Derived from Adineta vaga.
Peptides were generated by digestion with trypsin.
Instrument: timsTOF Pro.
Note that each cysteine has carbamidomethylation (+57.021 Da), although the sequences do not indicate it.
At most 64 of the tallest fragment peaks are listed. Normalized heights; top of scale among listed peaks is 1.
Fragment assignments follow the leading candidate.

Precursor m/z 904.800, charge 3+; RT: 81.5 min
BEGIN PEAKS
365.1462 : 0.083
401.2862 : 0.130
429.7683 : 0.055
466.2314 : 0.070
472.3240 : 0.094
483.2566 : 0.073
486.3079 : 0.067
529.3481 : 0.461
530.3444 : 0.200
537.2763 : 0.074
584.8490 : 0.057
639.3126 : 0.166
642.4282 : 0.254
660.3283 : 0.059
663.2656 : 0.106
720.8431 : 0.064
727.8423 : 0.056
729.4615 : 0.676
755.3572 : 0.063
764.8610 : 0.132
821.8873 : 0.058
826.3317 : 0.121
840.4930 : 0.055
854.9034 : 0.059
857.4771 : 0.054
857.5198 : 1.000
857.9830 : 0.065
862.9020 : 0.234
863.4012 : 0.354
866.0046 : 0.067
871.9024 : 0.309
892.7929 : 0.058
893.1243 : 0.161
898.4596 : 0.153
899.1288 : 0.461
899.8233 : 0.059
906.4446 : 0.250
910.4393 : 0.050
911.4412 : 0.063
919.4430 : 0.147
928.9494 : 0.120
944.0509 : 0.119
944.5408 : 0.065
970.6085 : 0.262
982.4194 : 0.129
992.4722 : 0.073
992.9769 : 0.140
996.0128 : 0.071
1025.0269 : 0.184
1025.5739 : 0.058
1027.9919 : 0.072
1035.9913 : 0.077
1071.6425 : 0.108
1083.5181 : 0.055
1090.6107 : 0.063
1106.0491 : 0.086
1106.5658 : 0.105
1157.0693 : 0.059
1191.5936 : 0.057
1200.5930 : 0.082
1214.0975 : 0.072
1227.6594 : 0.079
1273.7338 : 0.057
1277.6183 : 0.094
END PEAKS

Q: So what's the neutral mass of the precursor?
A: 2711.378 Da, i.e. (m/z − 1.00728) × 3.

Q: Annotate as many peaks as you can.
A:
| m/z | ion |
|---|---|
| 401.2862 | y3 +IIR |
| 472.3240 | y4 +A |
| 529.3481 | y5 +G |
| 642.4282 | y6 +L |
| 729.4615 | y7 +S |
| 857.5198 | y8 +Q |
| 970.6085 | y9 +I |
| 1071.6425 | y10 +T |
| 866.0046 | y16++ |
| 944.0509 | y17++ +R |
| 1025.5739 | y18++ +Y |
| 1227.6594 | y21++ +FEQ |
| 663.2656 | b5 |
| 826.3317 | b6 +Y |
| 982.4194 | b7 +R |
| 1277.6183 | b10 +PVV |
| 639.3126 | b10++ |
| 720.8431 | b11++ +Y |
| 871.9024 | b14++ +SNT |
| 992.4722 | b16++ +IQ |
| 1035.9913 | b17++ +S |
| 840.4930 | y8-NH3 |
| 857.4771 | y16-NH3++ |
| 755.3572 | b12-H2O++ |
| 862.9020 | b14-H2O++ |
| 863.4012 | b14-NH3++ |
| 919.4430 | b15-H2O++ |
| 1083.5181 | b18-H2O++ |
| 899.1288 | precursor-NH3+++ |
| 365.1462 | int. YSN |
| 857.9830 | y16-NH3++ isotope |
| 992.9769 | b16++ isotope |

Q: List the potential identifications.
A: EEFEQYRPVVYSNTIQSLGAIIR
Chance of being right: 99%

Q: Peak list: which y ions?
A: y3, y4, y5, y6, y7, y8, y9, y10, y16, y17, y18 and y21.

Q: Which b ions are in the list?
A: b5, b6, b7, b10, b11, b14, b16 and b17.

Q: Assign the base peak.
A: That's y8 at m/z 857.5198, in other words the last 8 residues (QSLGAIIR), charge 1+.